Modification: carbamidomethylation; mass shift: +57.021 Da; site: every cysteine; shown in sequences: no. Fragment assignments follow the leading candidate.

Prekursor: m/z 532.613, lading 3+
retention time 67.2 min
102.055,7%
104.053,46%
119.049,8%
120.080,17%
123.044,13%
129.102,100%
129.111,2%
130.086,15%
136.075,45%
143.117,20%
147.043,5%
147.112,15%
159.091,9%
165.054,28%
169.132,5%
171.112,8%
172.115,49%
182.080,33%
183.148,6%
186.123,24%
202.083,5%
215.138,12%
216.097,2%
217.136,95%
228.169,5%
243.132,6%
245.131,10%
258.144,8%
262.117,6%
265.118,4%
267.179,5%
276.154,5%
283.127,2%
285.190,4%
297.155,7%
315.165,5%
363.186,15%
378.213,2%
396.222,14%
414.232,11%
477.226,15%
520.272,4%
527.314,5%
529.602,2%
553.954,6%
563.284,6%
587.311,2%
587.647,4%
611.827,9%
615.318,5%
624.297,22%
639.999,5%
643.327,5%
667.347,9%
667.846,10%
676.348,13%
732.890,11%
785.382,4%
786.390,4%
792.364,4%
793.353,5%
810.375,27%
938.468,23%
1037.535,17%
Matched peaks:
- 129.10: y1-H2O
- 217.14: a2
- 104.05: imm. M
- 810.38: y6
- 186.12: int GK
- 938.47: y7
- 624.30: y5
- 120.08: imm. F
- 1037.54: y8
- 130.09: y1-NH3
- 477.23: y4
- 363.19: y3
- 147.11: y1
- 676.35: y11++
- 215.14: int LE-CO
- 414.23: int EGKV
- 732.89: y12++
- 245.13: b2
- 667.85: y11-NH3++
- 159.09: imm. W
- 667.35: y11-H2O++
- 611.83: y10++
- 258.14: y2-H2O
- 297.16: int EGK-H2O
- 102.06: imm. E
- 243.13: int LE
- 262.12: int FN
- 315.17: int EGK
- 228.17: int KV
- 276.15: y2
- 793.35: y6-NH3
- 202.08: int NS
- 792.36: y6-H2O
- 285.19: int GKV
Peptide: MLEGKVKWFNSEK
Confidence in the match: 0.99
Modified residues: none; Calculated mass: 1594.8177 Da; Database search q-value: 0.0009; Protein match: Cold shock protein CspB (cspB, P32081); Position in protein: 1-13; Observed mass: 1594.817 Da

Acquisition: Sample: Bacillus subtilis subsp. subtilis str. 168. The protease here was trypsin. The method of fragmentation was HCD.